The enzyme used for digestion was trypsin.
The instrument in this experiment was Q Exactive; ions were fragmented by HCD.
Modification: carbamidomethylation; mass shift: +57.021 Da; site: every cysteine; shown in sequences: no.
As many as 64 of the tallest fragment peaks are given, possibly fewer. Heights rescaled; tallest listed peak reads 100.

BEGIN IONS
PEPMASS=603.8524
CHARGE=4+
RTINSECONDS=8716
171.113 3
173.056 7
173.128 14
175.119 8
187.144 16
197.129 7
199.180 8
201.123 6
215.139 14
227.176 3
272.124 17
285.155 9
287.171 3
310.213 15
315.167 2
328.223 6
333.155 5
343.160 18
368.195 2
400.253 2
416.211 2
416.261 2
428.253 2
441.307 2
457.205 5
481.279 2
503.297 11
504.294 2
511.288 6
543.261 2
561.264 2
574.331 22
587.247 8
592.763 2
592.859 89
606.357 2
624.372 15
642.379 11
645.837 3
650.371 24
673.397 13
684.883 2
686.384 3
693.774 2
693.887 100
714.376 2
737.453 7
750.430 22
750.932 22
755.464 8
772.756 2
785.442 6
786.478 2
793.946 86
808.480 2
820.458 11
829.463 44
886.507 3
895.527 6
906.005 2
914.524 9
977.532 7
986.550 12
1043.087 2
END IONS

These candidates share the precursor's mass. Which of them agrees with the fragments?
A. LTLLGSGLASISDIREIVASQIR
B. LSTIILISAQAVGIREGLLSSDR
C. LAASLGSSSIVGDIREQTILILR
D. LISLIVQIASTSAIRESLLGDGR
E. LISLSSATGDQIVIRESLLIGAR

Chosen: A (LTLLGSGLASISDIREIVASQIR). Looking at matched b and y ions, we get 20 for A, 2 for B, 2 for C, 2 for D and 3 for E.

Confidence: very strong
Peak identities: 171.113 int(LG), 173.128 int(SI-CO), 175.119 y1, 187.144 a2, 197.129 b2-H2O, 199.180 int(LL-CO), 201.123 int(SI), 215.139 b2, 227.176 int(LL), 310.213 b3-H2O, 315.167 int(LGSG), 328.223 b3, 416.261 y3, 441.307 b4, 503.297 y4, 574.331 y5, 592.859 y10(2+), 624.372 b7-H2O, 642.379 b7, 650.371 y11(2+), 673.397 y6, 684.883 y12-H2O(2+), 693.887 y12(2+), 737.453 b8-H2O, 750.430 y13(2+), 750.932 y13(2+) iso1, 755.464 b8, 786.478 y7, 793.946 y14(2+), 820.458 y15-H2O(2+), 829.463 y15(2+), 895.527 b10-H2O, 906.005 y17-NH3(2+), 914.524 y17(2+), 977.532 y19-H2O(2+), 986.550 y19(2+), 1043.087 y20(2+)